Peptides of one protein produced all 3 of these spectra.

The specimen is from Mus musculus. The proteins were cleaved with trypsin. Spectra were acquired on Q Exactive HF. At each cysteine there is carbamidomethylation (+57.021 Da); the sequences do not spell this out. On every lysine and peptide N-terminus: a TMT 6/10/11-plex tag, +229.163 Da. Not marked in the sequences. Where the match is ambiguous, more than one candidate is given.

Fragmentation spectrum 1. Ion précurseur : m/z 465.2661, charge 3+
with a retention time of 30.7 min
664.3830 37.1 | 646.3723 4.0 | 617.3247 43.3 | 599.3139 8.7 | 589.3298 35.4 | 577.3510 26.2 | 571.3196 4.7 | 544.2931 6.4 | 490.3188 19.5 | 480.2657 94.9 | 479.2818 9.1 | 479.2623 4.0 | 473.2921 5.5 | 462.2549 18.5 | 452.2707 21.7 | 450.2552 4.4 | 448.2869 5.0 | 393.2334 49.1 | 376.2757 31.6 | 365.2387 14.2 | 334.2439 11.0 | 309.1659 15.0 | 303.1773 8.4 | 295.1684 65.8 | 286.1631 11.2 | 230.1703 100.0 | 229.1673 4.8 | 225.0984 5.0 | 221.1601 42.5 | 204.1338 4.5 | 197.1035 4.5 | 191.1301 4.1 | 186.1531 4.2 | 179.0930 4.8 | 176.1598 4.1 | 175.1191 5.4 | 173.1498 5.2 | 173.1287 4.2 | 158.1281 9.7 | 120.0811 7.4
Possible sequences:
1. YSHLSSNK: firm, 99%
Assignments:
197.10: internal SH-CO
225.10: internal SH
230.17: whole tag
309.17: b3++
365.24: a1
376.28: y1
393.23: b1
452.27: a2
462.25: b2-H2O
473.29: y2-NH3
480.27: b2
490.32: y2
577.35: y3
589.33: a3
599.31: b3-H2O
617.32: b3
646.37: y4-H2O
664.38: y4

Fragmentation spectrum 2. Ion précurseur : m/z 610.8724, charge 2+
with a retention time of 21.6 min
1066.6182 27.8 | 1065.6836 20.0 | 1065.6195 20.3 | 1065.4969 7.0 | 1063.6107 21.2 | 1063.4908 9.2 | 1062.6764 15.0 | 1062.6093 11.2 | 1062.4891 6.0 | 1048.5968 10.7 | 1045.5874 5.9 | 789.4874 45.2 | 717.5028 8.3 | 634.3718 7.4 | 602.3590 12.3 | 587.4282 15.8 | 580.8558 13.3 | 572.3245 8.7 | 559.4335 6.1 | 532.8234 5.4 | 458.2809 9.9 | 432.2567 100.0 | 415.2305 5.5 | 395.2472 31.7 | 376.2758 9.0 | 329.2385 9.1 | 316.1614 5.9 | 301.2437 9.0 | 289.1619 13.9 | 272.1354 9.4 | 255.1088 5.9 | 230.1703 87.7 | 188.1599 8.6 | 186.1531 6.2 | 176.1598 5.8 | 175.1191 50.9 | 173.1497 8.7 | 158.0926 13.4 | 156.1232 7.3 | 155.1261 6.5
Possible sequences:
1. KSDVGTR: good, 95%
Assignments:
158.09: y1-NH3
175.12: y1
230.17: whole tag
316.16: y3-NH3
415.23: y4-NH3
432.26: y4
559.43: a1
587.43: b1
602.36: prec-NH3++
789.49: b3

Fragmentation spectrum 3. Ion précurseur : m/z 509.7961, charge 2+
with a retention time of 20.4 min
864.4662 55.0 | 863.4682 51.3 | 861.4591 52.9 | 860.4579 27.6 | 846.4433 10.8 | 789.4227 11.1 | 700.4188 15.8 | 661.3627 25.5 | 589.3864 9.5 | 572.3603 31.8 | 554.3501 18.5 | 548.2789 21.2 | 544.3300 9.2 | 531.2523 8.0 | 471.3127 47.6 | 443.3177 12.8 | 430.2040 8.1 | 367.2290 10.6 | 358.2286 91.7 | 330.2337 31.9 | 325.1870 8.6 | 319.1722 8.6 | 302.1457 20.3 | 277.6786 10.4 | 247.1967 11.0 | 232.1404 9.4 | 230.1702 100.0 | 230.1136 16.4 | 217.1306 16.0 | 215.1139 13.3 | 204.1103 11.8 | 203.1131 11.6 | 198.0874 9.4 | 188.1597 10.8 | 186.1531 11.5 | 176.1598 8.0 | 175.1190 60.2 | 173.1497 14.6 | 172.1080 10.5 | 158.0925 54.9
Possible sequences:
1. QITQSGR: firm, 99%
Assignments:
158.09: y1-NH3
175.12: y1
215.11: y2-NH3
230.11: internal TQ
230.17: whole tag
232.14: y2
302.15: y3-NH3
319.17: y3
330.23: a1
358.23: b1
430.20: y4-NH3
443.32: a2
471.31: b2
531.25: y5-NH3
548.28: y5
554.35: b3-H2O
572.36: b3
661.36: y6
700.42: b4

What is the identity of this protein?
Peroxisomal coenzyme A diphosphatase NUDT7 (Nudt7, Q99P30).

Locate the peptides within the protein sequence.
KSDVGTR (25-31), YSHLSSNK (32-39), QITQSGR (162-168).

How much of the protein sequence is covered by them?
9% of the sequence (22 out of 236 residues).